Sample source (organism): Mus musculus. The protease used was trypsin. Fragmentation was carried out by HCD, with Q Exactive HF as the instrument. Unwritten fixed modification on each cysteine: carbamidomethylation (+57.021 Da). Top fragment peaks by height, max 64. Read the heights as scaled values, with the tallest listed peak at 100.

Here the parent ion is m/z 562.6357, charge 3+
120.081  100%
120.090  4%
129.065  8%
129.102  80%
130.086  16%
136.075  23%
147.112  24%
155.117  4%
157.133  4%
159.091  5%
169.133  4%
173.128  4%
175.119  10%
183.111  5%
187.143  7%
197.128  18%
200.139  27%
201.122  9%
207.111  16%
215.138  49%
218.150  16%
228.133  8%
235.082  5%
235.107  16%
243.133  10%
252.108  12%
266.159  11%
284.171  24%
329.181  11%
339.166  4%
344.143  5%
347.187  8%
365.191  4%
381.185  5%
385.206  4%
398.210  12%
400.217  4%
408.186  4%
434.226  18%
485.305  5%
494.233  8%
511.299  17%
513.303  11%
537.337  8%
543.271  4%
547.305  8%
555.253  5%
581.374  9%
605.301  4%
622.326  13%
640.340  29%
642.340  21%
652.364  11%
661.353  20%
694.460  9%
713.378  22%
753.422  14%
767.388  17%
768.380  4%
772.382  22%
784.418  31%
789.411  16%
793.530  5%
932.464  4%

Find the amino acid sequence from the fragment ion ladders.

Converting the precursor at m/z 562.6357 (3+) to neutral mass gives 1684.885 Da.

y series, reading in from the C-terminus, initial value water plus a proton (19.018):
y1 147.112: +128.094 = K
y2 218.150: +71.038 = A
y3 347.187: +129.037 = E
y4 434.226: +87.039 = S
y5 547.305: +113.079 = L/I
y6 661.353: +114.048 = N
y7 789.411: +128.058 = Q
The last y ion falls 896.48 short of MH+, which corresponds to a gap, left open

The b-ion series, read from the N-terminus, with a start of 1.007 (one proton):
b2 200.139: +199.132 = a gap that may be A + K (this step gives no order)
b3 329.181: +129.042 = E
b4 400.217: +71.036 = A
b5 513.303: +113.086 = L/I
b6 642.340: +129.037 = E
b7 713.378: +71.038 = A
b8 784.418: +71.040 = A

From b 784.418, y 789.411 and the neutral mass: 113.07 = L/I

Reading, N- to C-terminus: (199.132 Da)EALEAALQNLSEAK (unresolved stretches are given as masses). L is written for L/I.

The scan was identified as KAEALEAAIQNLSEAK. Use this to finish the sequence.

199.132 Da is KA, whose residues add up to 199.132.
The peptide's calculated mass is 1684.900 Da.

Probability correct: 0.99
Marked peaks:
mz,ion
129.102,y1-H2O
784.418,b8
200.139,b2
147.112,y1
713.378,b7
772.382,y7-NH3
642.340,b6
661.353,y6
434.226,y4
767.388,b8-NH3
130.086,y1-NH3
218.150,y2
789.411,y7
329.181,b3
513.303,b5
201.122,y2-NH3
547.305,y5
347.187,y3
485.305,a5
183.111,b2-NH3
400.217,b4
385.206,int(AEAL)